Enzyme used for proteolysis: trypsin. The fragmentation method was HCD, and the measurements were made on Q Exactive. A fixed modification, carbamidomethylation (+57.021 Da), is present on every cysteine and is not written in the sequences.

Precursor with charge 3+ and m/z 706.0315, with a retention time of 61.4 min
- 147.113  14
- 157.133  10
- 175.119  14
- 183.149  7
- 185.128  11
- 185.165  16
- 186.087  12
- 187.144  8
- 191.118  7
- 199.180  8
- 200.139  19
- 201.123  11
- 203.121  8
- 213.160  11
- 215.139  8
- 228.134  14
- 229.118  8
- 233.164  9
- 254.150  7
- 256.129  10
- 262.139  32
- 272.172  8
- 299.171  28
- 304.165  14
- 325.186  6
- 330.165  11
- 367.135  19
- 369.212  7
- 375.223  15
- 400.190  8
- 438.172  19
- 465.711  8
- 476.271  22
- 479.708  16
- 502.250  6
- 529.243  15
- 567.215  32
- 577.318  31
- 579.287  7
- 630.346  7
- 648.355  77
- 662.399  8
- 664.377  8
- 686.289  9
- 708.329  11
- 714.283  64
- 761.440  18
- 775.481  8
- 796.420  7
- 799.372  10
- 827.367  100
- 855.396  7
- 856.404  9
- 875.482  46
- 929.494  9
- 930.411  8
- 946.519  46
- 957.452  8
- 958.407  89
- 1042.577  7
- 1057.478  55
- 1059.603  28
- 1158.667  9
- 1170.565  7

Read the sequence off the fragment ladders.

Given a precursor m/z of 706.0315 and a charge of 3+, the neutral mass equals 2115.073 Da.

y ladder from the C-terminus, baseline water + proton = 19.018:
y1 147.113: +128.095 = K
y2 262.139: +115.026 = D
y3 375.223: +113.084 = L/I
y4 476.271: +101.048 = T
y5 577.318: +101.047 = T
y6 648.355: +71.037 = A
y7 761.440: +113.085 = L/I
y8 875.482: +114.042 = N
y9 946.519: +71.037 = A
y10 1059.603: +113.084 = L/I
y11 1158.667: +99.064 = V
MH+ minus the last y ion: 957.41 = an unassigned stretch

b ions, from the N-terminus, starting at a proton (1.007):
b? 367.135: +366.128 = an unassigned stretch
b? 438.172: +71.037 = A
b? 567.215: +129.043 = E
b? 714.283: +147.068 = F
b? 827.367: +113.084 = L/I
b? 958.407: +131.040 = M
b? 1057.478: +99.071 = V
b? 1170.565: +113.087 = L/I

From these steps alone: <366.128>AEFLMVLANLATTLDK. Mass does not tell L from I, so L stands for either.

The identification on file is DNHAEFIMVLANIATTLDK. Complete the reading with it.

The gap of 366.128 is DNH, calculated 366.129.
Calculated mass 2115.067 Da; observed 2115.073 Da.

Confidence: very high, 99%
Fragment matches: b7 = 827.37, b8 = 958.41, y6 = 648.36, b6 = 714.28, b9 = 1057.48, y9 = 946.52, y8 = 875.48, y2 = 262.14, b5 = 567.22, y5 = 577.32, internal LAN = 299.17, y10 = 1059.60, y4 = 476.27, b4 = 438.17, b3 = 367.14, internal NI-CO = 200.14, y7 = 761.44, internal VL-CO = 185.17, b8 2+ = 479.71, b9 2+ = 529.24, y3 = 375.22, y1 = 147.11, internal NI = 228.13, internal AN = 186.09, internal LA = 185.13, internal VL = 213.16, internal LD-CO = 201.12, internal TLD = 330.17, a7 = 799.37, internal LA-CO = 157.13, a6 = 686.29, y11 = 1158.67, y9-NH3 = 929.49, internal LD = 229.12, internal TL = 215.14, internal TL-CO = 187.14, a8 = 930.41, y6-H2O = 630.35, y10-NH3 = 1042.58, b10 = 1170.57